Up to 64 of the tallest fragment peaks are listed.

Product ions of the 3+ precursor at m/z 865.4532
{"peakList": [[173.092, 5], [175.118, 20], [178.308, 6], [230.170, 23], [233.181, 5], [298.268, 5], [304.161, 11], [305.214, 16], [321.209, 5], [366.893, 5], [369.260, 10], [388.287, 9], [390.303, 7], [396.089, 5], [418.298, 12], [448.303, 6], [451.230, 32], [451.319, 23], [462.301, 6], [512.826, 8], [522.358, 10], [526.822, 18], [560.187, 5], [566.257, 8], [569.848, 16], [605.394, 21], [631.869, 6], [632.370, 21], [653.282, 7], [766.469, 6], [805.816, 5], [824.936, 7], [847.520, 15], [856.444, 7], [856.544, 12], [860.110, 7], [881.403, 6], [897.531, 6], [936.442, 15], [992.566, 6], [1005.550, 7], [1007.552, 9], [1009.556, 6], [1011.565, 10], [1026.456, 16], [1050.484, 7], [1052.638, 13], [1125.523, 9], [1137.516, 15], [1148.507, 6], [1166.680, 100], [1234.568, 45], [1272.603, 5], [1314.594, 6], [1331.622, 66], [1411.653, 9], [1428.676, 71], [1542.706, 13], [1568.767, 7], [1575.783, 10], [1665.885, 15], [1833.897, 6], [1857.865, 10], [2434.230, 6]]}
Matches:
  [+304.2071]-K[+304.2071]WENPPPSNAGLEDFER 99%
Share of listed intensity explained: 56% | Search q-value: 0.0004 | Organism: Mus musculus
Peak annotations: 175.118 [y1], 304.161 [y2], 305.214 [intact tag], 369.260 [b1(2+)], 451.230 [y3], 462.301 [b2(2+)], 526.822 [b3(2+)], 566.257 [y4], 632.370 [b5(2+)], 936.442 [y8], 1050.484 [y9], 1052.638 [b3], 1137.516 [y10], 1166.680 [b4], 1234.568 [y11], 1314.594 [y12-NH3], 1331.622 [y12], 1411.653 [y13-NH3], 1428.676 [y13], 1542.706 [y14]

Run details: The sample was obtained from Mus musculus. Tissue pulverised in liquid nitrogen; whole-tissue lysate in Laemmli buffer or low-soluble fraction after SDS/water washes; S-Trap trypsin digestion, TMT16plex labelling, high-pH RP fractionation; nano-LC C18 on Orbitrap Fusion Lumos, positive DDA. Digest: trypsin. Data acquired on Orbitrap Fusion Lumos.